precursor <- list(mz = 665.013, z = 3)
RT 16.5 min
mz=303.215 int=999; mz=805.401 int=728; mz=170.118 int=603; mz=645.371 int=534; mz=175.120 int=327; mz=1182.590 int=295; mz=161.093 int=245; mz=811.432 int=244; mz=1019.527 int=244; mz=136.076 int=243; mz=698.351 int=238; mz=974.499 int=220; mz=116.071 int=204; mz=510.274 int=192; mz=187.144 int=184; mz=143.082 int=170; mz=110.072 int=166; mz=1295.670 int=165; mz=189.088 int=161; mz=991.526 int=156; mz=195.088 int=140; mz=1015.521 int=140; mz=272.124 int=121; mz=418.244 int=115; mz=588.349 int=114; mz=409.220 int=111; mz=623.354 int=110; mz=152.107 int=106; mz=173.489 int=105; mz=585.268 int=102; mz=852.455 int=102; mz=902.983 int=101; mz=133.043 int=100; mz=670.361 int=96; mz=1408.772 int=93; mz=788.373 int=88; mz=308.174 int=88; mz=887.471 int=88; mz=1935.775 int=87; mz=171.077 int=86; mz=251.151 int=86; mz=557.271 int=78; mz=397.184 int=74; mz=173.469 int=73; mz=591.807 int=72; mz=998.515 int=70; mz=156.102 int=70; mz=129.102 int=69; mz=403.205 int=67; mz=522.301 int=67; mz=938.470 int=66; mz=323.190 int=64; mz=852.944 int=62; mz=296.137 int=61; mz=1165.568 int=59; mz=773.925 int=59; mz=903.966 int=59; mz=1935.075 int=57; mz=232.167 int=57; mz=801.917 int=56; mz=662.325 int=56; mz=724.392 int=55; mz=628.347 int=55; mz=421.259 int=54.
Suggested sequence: STTTGHLIYK[+86.0368]C[+57.0215]GGIDKR
Certainty: very likely
Not ruled out: none
Mods: hydroxyisobutyrylation on K10 and carbamidomethylation on C11 | Chemical formula: C85H141N25O28S | Calculated monoisotopic mass: 1992.0099 Da | Matched intensity: 71% | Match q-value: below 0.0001
Assignments:
mz=303.215 int=999 "y2"; mz=805.401 int=728 "y7"; mz=170.118 int=603 "?"; mz=645.371 int=534 "y6"; mz=175.120 int=327 "y1"; mz=1182.590 int=295 "y9"; mz=161.093 int=245 "a2"; mz=811.432 int=244 "b8"; mz=1019.527 int=244 "y8"; mz=136.076 int=243 "imm. Y"; mz=698.351 int=238 "b7"; mz=974.499 int=220 "b9"; mz=116.071 int=204 "?"; mz=510.274 int=192 "y8++"; mz=187.144 int=184 "?"; mz=143.082 int=170 "?"; mz=110.072 int=166 "imm. H"; mz=1295.670 int=165 "y10"; mz=189.088 int=161 "b2"; mz=991.526 int=156 "?"; mz=195.088 int=140 "internal GH"; mz=1015.521 int=140 "?"; mz=272.124 int=121 "b3-H2O"; mz=418.244 int=115 "y3"; mz=588.349 int=114 "y5"; mz=409.220 int=111 "internal TGHL"; mz=623.354 int=110 "?"; mz=152.107 int=106 "?"; mz=173.489 int=105 "?"; mz=585.268 int=102 "b6"; mz=852.455 int=102 "y14++"; mz=902.983 int=101 "y15++"; mz=133.043 int=100 "imm. C(cam)"; mz=670.361 int=96 "?"; mz=1408.772 int=93 "y11"; mz=788.373 int=88 "y7-NH3"; mz=308.174 int=88 "internal GHL"; mz=887.471 int=88 "?"; mz=1935.775 int=87 "?"; mz=171.077 int=86 "b2-H2O"; mz=251.151 int=86 "internal HL"; mz=557.271 int=78 "a6"; mz=397.184 int=74 "internal TTGH"; mz=173.469 int=73 "?"; mz=591.807 int=72 "y9++"; mz=998.515 int=70 "?"; mz=156.102 int=70 "?"; mz=129.102 int=69 "?"; mz=403.205 int=67 "y7++"; mz=522.301 int=67 "?"; mz=938.470 int=66 "?"; mz=323.190 int=64 "y6++"; mz=852.944 int=62 "?"; mz=296.137 int=61 "internal TGH"; mz=1165.568 int=59 "y9-NH3"; mz=773.925 int=59 "?"; mz=903.966 int=59 "?"; mz=1935.075 int=57 "?"; mz=232.167 int=57 "?"; mz=801.917 int=56 "y13++"; mz=662.325 int=56 "?"; mz=724.392 int=55 "?"; mz=628.347 int=55 "y6-NH3"; mz=421.259 int=54 "internal GHLI".

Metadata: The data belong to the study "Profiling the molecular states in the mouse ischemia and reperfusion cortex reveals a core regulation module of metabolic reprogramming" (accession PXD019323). Sample source (organism): Mus musculus. Protease for the digest: trypsin. Peptides were fragmented with HCD and the spectra were recorded on Q Exactive Plus.